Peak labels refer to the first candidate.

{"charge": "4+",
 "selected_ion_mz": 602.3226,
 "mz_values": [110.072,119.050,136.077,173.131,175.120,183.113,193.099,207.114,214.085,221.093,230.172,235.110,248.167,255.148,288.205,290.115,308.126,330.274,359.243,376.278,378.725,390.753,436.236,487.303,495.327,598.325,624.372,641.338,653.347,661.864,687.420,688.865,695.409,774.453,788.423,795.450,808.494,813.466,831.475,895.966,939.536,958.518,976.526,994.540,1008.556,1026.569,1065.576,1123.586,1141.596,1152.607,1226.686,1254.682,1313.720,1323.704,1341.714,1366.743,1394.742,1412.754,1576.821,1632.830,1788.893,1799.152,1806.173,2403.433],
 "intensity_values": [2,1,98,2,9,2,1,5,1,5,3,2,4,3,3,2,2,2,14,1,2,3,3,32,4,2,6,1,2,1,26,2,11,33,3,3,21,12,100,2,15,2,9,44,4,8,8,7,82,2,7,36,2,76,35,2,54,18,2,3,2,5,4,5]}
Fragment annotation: immonium H = 110.07 | immonium Y = 136.08 | y1 = 175.12 | internal YG-CO = 193.10 | internal AY-CO = 207.11 | internal YG = 221.09 | cleaved tag = 230.17 | internal AY = 235.11 | b2++ = 248.17 | y2 = 288.21 | internal YGS-H2O = 290.12 | internal YGS = 308.13 | a1 = 330.27 | y3 = 359.24 | y7-H2O++ = 378.73 | y4 = 487.30 | b2 = 495.33 | b3 = 624.37 | y6 = 687.42 | b4 = 695.41 | y7 = 774.45 | b5 = 808.49 | y8-H2O = 813.47 | y8 = 831.48 | b6 = 939.54 | y9-H2O = 976.53 | y9 = 994.54 | b7-H2O = 1008.56 | b7 = 1026.57 | y10 = 1065.58 | b8-H2O = 1123.59 | b8 = 1141.60 | y11 = 1152.61 | a9 = 1226.69 | b9 = 1254.68 | a10 = 1313.72 | b10-H2O = 1323.70 | b10 = 1341.71 | b11-H2O = 1394.74 | b11 = 1412.75 | b13 = 1632.83 | b15-H2O = 1788.89
Match: K[TMT6plex]HEALMSDLSAYGSSIQALR (99%)
Modified residues: a TMT 6/10/11-plex tag on K1
Molecular formula: C101[13C]4H173N28[15N]O33S
Error: +1.5 ppm
Cleavages seen: 17 of 19
From protein: Spectrin alpha chain, non-erythrocytic 1 (Sptan1, P16546)
Neutral mass: 2405.261 Da

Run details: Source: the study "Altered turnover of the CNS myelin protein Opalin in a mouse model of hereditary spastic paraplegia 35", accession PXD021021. The sample was sourced from Mus musculus. The sample: material: brain myelin; mixed conditions: wild type and FA2H knockout at 6, 13 and 17 months. The proteins had been digested by trypsin. Run on LTQ Orbitrap Velos. The software merged each recognised isotope cluster into one peak at charge 1.